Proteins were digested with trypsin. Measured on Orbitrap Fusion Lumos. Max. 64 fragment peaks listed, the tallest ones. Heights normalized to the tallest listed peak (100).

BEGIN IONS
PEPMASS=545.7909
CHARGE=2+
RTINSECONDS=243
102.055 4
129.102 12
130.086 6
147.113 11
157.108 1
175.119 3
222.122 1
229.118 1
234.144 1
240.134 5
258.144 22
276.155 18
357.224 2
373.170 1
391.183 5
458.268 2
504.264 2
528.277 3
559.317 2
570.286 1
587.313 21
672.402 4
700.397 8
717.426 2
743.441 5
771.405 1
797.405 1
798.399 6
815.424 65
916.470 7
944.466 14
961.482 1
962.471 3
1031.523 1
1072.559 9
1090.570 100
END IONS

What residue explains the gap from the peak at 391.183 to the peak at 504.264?
Gap 113.081: leucine or isoleucine (L/I), residue mass 113.084.

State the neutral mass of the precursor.
By the relation M = (m/z − 1.00728) × 2, M is 1089.567 Da.

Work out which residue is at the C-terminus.
Lysine (K).

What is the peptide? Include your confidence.
1) RTVTEIDEK - 99%

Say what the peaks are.
- precursor, 1090.570
- b7, 815.424
- y2-H2O, 258.144
- b5, 587.313
- y2, 276.155
- b8, 944.466
- y1-H2O, 129.102
- y1, 147.113
- b6, 700.397
- a8, 916.470
- y1-NH3, 130.086
- b7-NH3, 798.399
- y3, 391.183
- immonium E, 102.055
- a6, 672.402
- a5, 559.317
- y4, 504.264
- b4, 458.268
- b3, 357.224
- b5-NH3, 570.286
- internal ID, 229.118
- y3-H2O, 373.170
- b7-H2O, 797.405

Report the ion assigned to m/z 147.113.
m/z 147.113 is due to y1, that is, the last residue (K), charge 1+.

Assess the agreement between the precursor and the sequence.
Since the calculated m/z is 545.7906, the error works out to +0.6 ppm.